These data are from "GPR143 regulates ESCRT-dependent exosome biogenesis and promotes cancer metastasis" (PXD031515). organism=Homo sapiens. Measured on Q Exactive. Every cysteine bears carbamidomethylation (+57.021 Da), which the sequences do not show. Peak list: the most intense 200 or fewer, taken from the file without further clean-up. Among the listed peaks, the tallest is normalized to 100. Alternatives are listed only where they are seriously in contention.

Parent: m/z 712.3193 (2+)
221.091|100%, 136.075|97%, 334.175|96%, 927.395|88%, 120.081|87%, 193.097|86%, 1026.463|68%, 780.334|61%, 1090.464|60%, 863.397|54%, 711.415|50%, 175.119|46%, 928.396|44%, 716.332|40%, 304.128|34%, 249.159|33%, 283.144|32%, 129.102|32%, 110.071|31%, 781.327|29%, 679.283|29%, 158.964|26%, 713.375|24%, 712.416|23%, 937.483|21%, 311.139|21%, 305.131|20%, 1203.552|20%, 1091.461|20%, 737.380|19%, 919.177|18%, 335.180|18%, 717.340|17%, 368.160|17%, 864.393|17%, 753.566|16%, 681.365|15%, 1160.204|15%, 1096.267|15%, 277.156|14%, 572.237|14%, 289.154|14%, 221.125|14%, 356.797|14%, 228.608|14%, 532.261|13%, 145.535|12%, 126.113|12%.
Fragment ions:
* 120.081 = F immonium
* 136.075 = Y immonium
* 175.119 = y1+
* 193.097 = a2+
* 221.091 = b2+
* 249.159 = int. YL-CO
* 277.156 = int. YL
* 283.144 = int. YF-CO
* 311.139 = int. YF
* 334.175 = b3+
* 335.180 = b3+ isotope
* 679.283 = y5+
* 716.332 = y6-CH4SO+
* 717.340 = y6-CH4SO+ isotope
* 780.334 = y6+
* 781.327 = y6+ isotope
* 863.397 = y7-CH4SO+
* 864.393 = y7-CH4SO+ isotope
* 927.395 = y7+
* 928.396 = y7+ isotope
* 1026.463 = y8-CH4SO+
* 1090.464 = y8+
* 1091.461 = y8+ isotope
* 1203.552 = y9+
Sequence: GYLYFTNM[Oxidation]QDR (prob. 0.99)
Precursor mass error: +0.2 ppm | Matched intensity: 71% | Protein match: Low-density lipoprotein receptor-related protein 5 (LRP5, O75197) | Taxon: Homo sapiens | Measured neutral mass: 1422.624 Da